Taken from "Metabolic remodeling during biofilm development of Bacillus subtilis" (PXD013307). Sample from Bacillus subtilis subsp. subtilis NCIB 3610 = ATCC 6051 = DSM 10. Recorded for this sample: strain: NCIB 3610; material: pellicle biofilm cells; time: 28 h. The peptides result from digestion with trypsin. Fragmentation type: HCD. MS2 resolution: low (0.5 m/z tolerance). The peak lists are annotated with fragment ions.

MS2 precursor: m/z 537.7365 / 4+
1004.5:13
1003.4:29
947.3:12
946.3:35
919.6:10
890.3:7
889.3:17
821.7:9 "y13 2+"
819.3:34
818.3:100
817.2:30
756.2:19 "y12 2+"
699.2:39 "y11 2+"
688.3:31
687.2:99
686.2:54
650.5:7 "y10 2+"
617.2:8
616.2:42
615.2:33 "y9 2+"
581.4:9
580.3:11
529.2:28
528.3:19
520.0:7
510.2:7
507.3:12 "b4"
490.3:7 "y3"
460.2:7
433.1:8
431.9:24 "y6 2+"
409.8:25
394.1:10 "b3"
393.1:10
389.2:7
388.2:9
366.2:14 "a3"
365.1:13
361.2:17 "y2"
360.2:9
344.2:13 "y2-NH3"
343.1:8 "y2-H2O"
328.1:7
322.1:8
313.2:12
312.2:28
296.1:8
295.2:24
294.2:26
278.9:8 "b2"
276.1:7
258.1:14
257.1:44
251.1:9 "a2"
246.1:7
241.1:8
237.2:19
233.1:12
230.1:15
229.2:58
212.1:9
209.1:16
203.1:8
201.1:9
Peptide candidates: {"YDDLMNPANHDTRDEWR": "secure, 99%"}
Formula: C90H130N28O32S | Matched intensity: 18% | Cleavages seen: 10 of 16